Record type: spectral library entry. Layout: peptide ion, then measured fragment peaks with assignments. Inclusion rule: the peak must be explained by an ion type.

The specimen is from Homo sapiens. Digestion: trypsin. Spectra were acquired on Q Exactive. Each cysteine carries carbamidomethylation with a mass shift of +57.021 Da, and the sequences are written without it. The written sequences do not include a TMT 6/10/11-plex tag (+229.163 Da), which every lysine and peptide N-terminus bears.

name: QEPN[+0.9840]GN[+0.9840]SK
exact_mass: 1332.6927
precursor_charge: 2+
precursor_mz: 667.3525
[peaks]
230.170 (100) intact tag
330.233 (27) a1
358.228 (47) b1
376.276 (16) y1
459.276 (24) a2
463.307 (73) y2
487.271 (39) b2
578.336 (9) y3
635.357 (34) y4
699.351 (23) b4
847.436 (13) y6
871.399 (7) b6
Assignment confidence: confident, 98%

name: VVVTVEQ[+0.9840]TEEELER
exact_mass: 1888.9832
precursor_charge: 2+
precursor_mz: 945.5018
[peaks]
158.091 (15) y1-NH3
175.118 (46) y1
230.169 (100) intact tag
243.133 (11) EL internal
287.133 (9) y2-NH3
301.242 (43) a1
329.237 (67) b1
400.310 (10) a2
428.305 (45) b2
527.374 (24) b3
546.286 (10) y4
628.420 (20) b4
675.328 (12) y5
856.530 (18) b6
905.416 (8) y7
985.573 (13) b7
1034.461 (11) y8
1363.615 (18) y11
1462.681 (17) y12
1561.756 (17) y13
Assignment confidence: confident, 99%

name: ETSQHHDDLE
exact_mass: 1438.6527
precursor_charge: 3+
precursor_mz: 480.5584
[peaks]
110.071 (100) imm(H)
148.060 (27) y1
230.170 (19) intact tag
247.130 (3) HH-CO internal
253.093 (18) HD internal
275.125 (5) HH internal
331.218 (7) a1
359.212 (19) b1
368.119 (22) HDD internal
390.151 (3) HHD internal
406.708 (3) b5 2+
432.265 (3) a2
442.249 (5) b2-H2O
460.260 (14) b2
475.238 (4) b6 2+
505.178 (6) HHDD internal
519.296 (5) a3
529.280 (6) b3-H2O
532.750 (11) b7 2+
547.292 (15) b3
581.257 (3) b8-H2O 2+
590.264 (11) b8 2+
647.355 (19) a4
657.339 (9) b4-H2O
675.350 (38) b4
784.414 (16) a5
812.408 (21) b5
Assignment confidence: confident, 99%

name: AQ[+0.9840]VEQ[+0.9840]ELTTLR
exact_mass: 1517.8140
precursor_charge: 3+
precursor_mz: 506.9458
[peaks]
158.092 (17) y1-NH3
175.118 (44) y1
187.143 (16) LT-CO internal
197.127 (7) LT-H2O internal
215.138 (11) LT internal
230.169 (28) intact tag
271.175 (11) y2-NH3
273.211 (8) a1
288.201 (14) y2
301.206 (24) b1
389.249 (16) y3
402.253 (25) a2
430.248 (100) b2
490.296 (45) y4
501.321 (19) a3
529.315 (53) b3
603.380 (22) y5
630.363 (12) a4
658.358 (50) b4
714.411 (7) y6-H2O
732.423 (13) y6
759.406 (11) a5
787.400 (23) b5
861.464 (7) y7
888.450 (5) a6
916.444 (10) b6
Assignment confidence: confident, 99%